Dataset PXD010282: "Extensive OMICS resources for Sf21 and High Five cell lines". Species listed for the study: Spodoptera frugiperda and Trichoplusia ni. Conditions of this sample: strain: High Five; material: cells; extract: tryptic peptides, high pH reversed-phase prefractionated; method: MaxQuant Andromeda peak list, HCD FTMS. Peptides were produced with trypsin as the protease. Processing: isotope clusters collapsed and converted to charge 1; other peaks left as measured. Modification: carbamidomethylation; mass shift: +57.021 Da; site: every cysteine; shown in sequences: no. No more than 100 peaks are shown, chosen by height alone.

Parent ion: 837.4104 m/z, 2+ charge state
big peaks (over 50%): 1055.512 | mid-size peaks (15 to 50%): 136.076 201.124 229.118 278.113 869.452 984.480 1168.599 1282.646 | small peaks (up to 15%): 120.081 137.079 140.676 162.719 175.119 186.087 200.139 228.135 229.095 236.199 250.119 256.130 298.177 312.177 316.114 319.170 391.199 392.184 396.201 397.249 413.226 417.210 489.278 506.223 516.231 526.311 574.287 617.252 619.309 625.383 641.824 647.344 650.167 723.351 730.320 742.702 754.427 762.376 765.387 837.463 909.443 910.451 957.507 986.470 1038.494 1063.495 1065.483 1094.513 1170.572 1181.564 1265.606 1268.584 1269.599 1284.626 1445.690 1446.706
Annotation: 175.119 -> y1 +R; 312.177 -> y2 +H; 413.226 -> y3 +T; 526.311 -> y4 +L; 625.383 -> y5 +V; 754.427 -> y6 +E; 869.452 -> y7 +D; 984.480 -> y8 +D; 1055.512 -> y9 +A; 1168.599 -> y10 +L; 1282.646 -> y11 +N; 641.824 -> y11++; 1445.690 -> y12 +Y; 723.351 -> y12++; 229.118 -> b2 +DI; 392.184 -> b3 +Y; 506.223 -> b4 +N; 619.309 -> b5 +L; 396.201 -> y3-NH3; 1038.494 -> y9-NH3; 1265.606 -> y11-NH3; 201.124 -> a2; 200.139 -> internal NL-CO; 228.135 -> internal NL; 250.119 -> internal YN-CO; 278.113 -> internal YN; 391.199 -> internal IYN; 136.076 -> immonium Y; 137.079 -> immonium Y M+1; 1446.706 -> y12 M+1
Best hit: DIYNLADDEVLTHR [99%]
Modifications: none | Molecular formula: C72H112N20O26 | Calculated mass: 1672.8057 Da | Precursor mass error: +0.3 ppm | Explained intensity: 81% | Cleavages seen: 12 of 13 | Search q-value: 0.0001 | Protein: Nucleolar protein 14 homolog (LOC113495399, A0A7E5VNI8) | Protein's organism: Trichoplusia ni | Order not fixed by the main ion series: D1-I2